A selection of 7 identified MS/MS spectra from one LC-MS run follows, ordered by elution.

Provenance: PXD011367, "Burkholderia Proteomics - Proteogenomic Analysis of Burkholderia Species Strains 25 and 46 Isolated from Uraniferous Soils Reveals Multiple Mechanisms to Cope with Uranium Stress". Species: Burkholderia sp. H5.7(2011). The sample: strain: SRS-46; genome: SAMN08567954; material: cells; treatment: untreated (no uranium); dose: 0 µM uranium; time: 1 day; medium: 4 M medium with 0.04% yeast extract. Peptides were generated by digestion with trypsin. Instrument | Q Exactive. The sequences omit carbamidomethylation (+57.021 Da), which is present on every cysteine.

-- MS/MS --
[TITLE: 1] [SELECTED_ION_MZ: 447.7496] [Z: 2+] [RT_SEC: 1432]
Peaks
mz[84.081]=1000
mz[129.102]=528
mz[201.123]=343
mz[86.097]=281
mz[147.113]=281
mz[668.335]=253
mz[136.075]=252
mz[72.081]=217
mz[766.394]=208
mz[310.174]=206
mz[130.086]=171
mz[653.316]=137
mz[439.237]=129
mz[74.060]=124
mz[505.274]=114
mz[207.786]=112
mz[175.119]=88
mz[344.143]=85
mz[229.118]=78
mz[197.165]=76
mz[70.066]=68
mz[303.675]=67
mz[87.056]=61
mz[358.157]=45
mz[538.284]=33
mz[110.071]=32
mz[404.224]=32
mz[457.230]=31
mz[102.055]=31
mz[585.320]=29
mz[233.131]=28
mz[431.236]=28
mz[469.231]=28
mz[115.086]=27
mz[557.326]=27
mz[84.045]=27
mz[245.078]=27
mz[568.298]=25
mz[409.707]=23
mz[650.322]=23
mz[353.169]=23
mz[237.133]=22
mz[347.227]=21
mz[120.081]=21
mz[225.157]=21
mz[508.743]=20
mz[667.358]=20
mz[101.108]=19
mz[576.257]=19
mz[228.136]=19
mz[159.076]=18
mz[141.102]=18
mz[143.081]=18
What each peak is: 84.081 immonium K-NH3 | 129.102 y1-H2O | 86.097 immonium L/I | 147.113 y1 | 136.075 immonium Y | 72.081 immonium V | 766.394 y6 | 310.174 y2 | 130.086 y1-NH3 | 653.316 y5 | 439.237 prec-NH3++ | 344.143 internal DEV | 358.157 internal LDE | 538.284 y4 | 457.230 internal LDEV | 102.055 immonium E | 585.320 b5 | 469.231 b4-NH3 | 557.326 a5 | 84.045 immonium E-H2O | 568.298 b5-NH3 | 225.157 b2-NH3 | 101.108 a1
Proposed peptide: KLDEVYK, 99%
Mods: none
Monoisotopic mass: 893.4858 Da
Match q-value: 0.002
Order taken from the database: E4-V5

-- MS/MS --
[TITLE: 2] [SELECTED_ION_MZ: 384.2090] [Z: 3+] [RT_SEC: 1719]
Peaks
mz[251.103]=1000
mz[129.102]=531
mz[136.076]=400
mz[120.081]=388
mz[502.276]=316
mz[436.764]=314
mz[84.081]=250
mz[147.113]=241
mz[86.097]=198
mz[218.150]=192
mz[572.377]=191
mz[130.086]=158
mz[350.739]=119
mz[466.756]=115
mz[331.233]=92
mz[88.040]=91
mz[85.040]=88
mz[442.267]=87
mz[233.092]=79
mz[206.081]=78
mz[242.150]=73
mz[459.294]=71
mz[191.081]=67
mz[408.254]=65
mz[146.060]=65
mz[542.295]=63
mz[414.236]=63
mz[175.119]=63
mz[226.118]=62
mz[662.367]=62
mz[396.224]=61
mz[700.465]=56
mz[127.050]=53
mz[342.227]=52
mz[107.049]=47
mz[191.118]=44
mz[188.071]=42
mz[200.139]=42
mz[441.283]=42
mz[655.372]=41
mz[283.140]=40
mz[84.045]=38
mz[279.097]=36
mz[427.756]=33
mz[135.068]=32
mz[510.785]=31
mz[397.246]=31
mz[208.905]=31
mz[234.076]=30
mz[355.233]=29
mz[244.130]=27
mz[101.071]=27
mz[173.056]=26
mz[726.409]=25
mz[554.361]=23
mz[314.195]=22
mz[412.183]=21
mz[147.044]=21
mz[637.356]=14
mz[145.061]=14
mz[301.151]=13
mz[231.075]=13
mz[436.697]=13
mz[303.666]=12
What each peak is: 251.103 a2 | 129.102 y1-H2O | 136.076 immonium Y | 436.764 y8++ | 84.081 immonium K-NH3 | 147.113 y1 | 86.097 immonium L/I | 218.150 y2 | 572.377 y5 | 130.086 y1-NH3 | 350.739 y6++ | 331.233 y3 | 88.040 a1 | 442.267 y4-NH3 | 242.150 internal LQ | 459.294 y4 | 408.254 y7++ | 414.236 internal GDKL | 700.465 y6 | 342.227 y6-NH3++ | 200.139 y2-H2O | 441.283 y4-H2O | 84.045 immonium Q-NH3 | 279.097 b2 | 427.756 y8-H2O++ | 355.233 internal LQI | 244.130 internal DK | 101.071 immonium Q | 173.056 internal GD | 145.061 internal GD-CO | 301.151 internal GDK
Proposed peptide: DYGDKLQIAK, 99%
Mods: none
Monoisotopic mass: 1149.6030 Da
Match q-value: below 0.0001
Order taken from the database: D1-Y2

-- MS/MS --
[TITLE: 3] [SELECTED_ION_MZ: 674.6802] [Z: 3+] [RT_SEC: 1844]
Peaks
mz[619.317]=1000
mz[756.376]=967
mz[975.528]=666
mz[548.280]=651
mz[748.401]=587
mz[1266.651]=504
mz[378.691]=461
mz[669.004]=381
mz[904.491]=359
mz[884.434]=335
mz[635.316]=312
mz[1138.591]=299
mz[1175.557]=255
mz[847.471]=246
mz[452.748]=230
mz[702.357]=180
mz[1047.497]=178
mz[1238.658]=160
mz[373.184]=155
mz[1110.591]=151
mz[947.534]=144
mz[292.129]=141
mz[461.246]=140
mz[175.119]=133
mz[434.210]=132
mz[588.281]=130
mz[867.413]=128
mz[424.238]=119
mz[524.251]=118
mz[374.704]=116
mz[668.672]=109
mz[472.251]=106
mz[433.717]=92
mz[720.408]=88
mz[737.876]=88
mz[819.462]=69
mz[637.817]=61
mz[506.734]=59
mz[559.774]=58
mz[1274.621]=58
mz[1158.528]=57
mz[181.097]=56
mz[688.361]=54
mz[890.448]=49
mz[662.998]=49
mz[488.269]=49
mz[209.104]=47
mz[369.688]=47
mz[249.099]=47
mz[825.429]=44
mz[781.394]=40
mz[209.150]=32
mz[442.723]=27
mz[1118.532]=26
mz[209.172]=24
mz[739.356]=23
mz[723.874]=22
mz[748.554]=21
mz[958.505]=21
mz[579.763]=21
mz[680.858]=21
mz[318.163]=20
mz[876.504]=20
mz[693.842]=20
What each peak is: 619.317 y6 | 756.376 y7 | 975.528 b9 | 548.280 y5 | 748.401 b6 | 1266.651 b11 | 378.691 y7++ | 669.004 prec-NH3+++ | 884.434 y8 | 635.316 b5 | 1138.591 b10 | 702.357 b12++ | 1047.497 y9 | 1238.658 a11 | 373.184 b3 | 1110.591 a10 | 947.534 a9 | 292.129 internal YQ | 461.246 y4 | 175.119 y1 | 434.210 y8-NH3++ | 867.413 y8-NH3 | 524.251 y9++ | 374.704 b6++ | 668.672 prec-H2O+++ | 472.251 b4 | 433.717 y8-H2O++ | 720.408 a6 | 737.876 b13++ | 637.817 y12++ | 1274.621 y12 | 488.269 b9++ | 209.104 internal HA | 369.688 y7-H2O++ | 825.429 y15++ | 781.394 b14++ | 442.723 y8++ | 739.356 y7-NH3 | 958.505 b9-NH3 | 318.163 b5++ | 693.842 b12-NH3++
Proposed peptide: RTDVYLIGGYQHASGTQR, 99%
Mods: none
Monoisotopic mass: 2021.0079 Da
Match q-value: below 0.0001
Order taken from the database: R1-D3, I7-G9, G15-Q17

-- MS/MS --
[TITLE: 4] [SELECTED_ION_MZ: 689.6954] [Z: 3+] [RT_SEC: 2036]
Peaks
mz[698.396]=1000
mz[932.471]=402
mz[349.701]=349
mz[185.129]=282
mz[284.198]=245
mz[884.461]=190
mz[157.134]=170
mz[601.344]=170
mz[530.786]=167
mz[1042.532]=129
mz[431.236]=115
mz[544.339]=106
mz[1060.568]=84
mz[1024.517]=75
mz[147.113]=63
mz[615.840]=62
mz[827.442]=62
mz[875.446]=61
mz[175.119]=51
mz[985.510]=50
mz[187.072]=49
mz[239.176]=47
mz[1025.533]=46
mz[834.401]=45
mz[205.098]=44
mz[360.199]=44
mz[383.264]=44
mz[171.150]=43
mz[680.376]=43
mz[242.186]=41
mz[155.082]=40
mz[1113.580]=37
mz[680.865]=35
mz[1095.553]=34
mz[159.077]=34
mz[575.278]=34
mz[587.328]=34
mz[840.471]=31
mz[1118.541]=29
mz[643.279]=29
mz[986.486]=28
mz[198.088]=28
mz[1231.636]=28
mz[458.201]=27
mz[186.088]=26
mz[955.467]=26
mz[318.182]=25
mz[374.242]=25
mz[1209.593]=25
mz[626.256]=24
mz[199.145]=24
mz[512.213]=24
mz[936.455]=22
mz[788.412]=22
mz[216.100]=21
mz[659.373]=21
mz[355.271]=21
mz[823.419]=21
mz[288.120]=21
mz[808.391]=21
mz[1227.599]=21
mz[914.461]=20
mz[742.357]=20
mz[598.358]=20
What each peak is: 698.396 y7 | 349.701 y7++ | 185.129 b2 | 284.198 b3 | 884.461 y9 | 157.134 a2 | 601.344 y6 | 1042.532 y11 | 431.236 y4 | 1024.517 y11-H2O | 827.442 y8 | 175.119 y1 | 985.510 y10 | 187.072 internal GE | 1025.533 b11 | 834.401 y18-NH3++ | 360.199 y3 | 383.264 b4 | 171.150 internal VV-CO | 155.082 internal PG | 1113.580 y12 | 1095.553 y12-H2O | 159.077 internal TG | 198.088 internal NT-H2O | 186.088 internal NA | 1209.593 y13-H2O | 199.145 internal VV | 216.100 internal NT | 355.271 a4 | 288.120 internal TGE | 1227.599 y13 | 598.358 b6
Proposed peptide: ALVVNTGNANAGTGEPGLANAR, 99%
Mods: none
Monoisotopic mass: 2066.0505 Da
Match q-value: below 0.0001
Order taken from the database: A1-L2, N5-T6, G7-A9, G17-L18, N20-A21

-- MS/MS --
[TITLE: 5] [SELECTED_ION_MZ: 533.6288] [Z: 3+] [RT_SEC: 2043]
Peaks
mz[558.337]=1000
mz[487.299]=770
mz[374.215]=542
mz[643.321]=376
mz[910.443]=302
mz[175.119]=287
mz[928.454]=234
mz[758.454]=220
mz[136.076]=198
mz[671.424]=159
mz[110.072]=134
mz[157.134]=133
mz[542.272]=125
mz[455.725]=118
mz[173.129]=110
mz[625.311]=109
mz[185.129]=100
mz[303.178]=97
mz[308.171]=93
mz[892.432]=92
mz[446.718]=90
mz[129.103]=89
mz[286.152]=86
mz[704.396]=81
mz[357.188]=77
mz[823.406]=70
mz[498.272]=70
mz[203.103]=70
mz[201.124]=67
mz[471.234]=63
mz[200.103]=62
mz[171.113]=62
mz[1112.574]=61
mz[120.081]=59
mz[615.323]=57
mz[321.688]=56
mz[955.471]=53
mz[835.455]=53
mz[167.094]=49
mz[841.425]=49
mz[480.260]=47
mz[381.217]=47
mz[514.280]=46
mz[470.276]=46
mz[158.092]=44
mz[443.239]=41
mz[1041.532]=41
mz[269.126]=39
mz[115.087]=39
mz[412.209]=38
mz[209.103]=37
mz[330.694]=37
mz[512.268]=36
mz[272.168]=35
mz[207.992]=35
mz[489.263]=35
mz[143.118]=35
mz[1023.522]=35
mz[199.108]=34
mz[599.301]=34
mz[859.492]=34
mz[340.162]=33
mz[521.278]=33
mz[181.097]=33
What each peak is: 558.337 y5 | 487.299 y4 | 374.215 y3 | 643.321 b6 | 910.443 b9-H2O | 175.119 y1 | 928.454 b9 | 758.454 y7 | 136.076 immonium Y | 671.424 y6 | 110.072 immonium H | 157.134 internal LA-CO | 542.272 b5 | 455.725 b9-H2O++ | 173.129 internal SL-CO | 625.311 b6-H2O | 185.129 internal LA | 303.178 y2 | 308.171 internal GLH | 286.152 y2-NH3 | 357.188 y3-NH3 | 823.406 b8-H2O | 201.124 internal SL | 471.234 b4 | 200.103 internal AQ | 171.113 internal GL | 1112.574 b11 | 615.323 a6 | 841.425 b8 | 514.280 a5 | 470.276 y4-NH3 | 158.092 y1-NH3 | 443.239 a4 | 1041.532 b10 | 412.209 b8-H2O++ | 209.103 internal HA | 512.268 b10-H2O++ | 143.118 internal GL-CO | 1023.522 b10-H2O | 199.108 internal TP | 521.278 b10++ | 181.097 internal TP-H2O
Proposed peptide: YGLHATPTSLALAQR, 99%
Mods: none
Monoisotopic mass: 1597.8576 Da
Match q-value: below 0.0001
Order taken from the database: Y1-H4, P7-T8

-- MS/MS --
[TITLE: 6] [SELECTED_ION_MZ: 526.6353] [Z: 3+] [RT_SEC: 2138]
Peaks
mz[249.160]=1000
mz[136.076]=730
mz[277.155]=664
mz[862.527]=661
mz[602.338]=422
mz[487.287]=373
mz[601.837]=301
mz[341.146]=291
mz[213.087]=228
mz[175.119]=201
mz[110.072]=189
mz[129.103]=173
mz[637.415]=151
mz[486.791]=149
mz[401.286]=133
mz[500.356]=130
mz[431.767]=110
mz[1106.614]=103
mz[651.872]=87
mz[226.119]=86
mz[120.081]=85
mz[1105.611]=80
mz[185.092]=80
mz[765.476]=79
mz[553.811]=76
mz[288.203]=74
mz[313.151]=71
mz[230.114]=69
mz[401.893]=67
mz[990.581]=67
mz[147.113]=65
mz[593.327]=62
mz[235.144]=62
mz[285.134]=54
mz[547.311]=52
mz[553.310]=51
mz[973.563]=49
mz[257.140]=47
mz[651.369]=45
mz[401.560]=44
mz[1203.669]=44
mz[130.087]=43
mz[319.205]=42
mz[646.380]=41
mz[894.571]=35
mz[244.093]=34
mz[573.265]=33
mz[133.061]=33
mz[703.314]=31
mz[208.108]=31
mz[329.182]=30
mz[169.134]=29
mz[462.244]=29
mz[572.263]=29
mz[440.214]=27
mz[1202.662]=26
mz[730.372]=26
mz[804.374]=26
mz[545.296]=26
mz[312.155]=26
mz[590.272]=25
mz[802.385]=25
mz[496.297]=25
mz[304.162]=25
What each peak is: 249.160 a2 | 136.076 immonium Y | 277.155 b2 | 862.527 y7 | 602.338 y10++ 13C | 487.287 y8-NH3++ | 601.837 y10++ | 341.146 internal PDQ | 213.087 internal PD | 175.119 y1 | 110.072 immonium H | 637.415 y5 | 401.286 y3 | 500.356 y4 | 431.767 y7++ | 1106.614 y9 13C | 226.119 internal QP | 1105.611 y9 | 185.092 internal PD-CO | 765.476 y6 | 288.203 y2 | 990.581 y8 | 593.327 y10-NH3++ | 553.310 y9++ | 973.563 y8-NH3 | 651.369 y11++ | 401.560 y10+++ | 244.093 internal DQ | 703.314 internal PDQPQH | 462.244 internal PQHV | 440.214 internal VPDQ | 1202.662 y10 | 312.155 internal VPD
Proposed peptide: LYVPDQPQHVILR, 99%
Mods: none
Monoisotopic mass: 1576.8726 Da
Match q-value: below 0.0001
Order taken from the database: L1-Y2

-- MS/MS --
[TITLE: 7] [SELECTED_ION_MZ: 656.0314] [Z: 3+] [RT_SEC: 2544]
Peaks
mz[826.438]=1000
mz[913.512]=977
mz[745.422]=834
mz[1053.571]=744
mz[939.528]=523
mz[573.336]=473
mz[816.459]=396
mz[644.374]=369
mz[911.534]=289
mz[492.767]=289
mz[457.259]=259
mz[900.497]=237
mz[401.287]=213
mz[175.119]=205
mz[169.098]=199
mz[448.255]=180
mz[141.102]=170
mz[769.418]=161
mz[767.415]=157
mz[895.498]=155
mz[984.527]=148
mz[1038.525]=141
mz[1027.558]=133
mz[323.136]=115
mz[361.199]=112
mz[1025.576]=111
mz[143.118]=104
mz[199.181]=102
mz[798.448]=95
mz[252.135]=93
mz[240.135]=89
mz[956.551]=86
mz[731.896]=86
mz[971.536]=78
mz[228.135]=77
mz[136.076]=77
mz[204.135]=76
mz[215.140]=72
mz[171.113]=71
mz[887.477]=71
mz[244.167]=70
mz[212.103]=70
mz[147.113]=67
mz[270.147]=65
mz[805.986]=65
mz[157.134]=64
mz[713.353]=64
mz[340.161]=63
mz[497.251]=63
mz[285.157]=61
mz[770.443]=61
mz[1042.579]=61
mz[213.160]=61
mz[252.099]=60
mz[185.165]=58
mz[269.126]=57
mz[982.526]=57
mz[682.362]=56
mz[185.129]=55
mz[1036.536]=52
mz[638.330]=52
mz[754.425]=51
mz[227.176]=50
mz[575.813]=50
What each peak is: 826.438 b8 | 913.512 y9 | 745.422 y7 | 1053.571 b10 | 939.528 b9 | 573.336 y5 | 816.459 y8 | 644.374 y6 | 911.534 a9 | 457.259 y9++ | 401.287 y3 | 175.119 y1 | 169.098 internal PA | 448.255 y9-H2O++ | 141.102 internal PA-CO | 769.418 b7 | 895.498 y9-H2O | 1027.558 y10 | 1025.576 a10 | 143.118 internal LG-CO | 199.181 internal LI-CO | 798.448 y8-H2O | 252.135 internal PAT-H2O | 228.135 internal LN | 171.113 internal LG | 887.477 b18-H2O++ | 212.103 internal NP | 270.147 internal PAT | 157.134 a2 | 285.157 internal GLN | 185.129 b2 | 1036.536 b10-NH3 | 638.330 b6-H2O | 227.176 internal LI | 575.813 b11++
Proposed peptide: AIREADLGLNPATAGDLIR, 99%
Mods: none
Monoisotopic mass: 1965.0643 Da
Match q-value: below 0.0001
Order taken from the database: A1-I2, R3-L7, G15-D16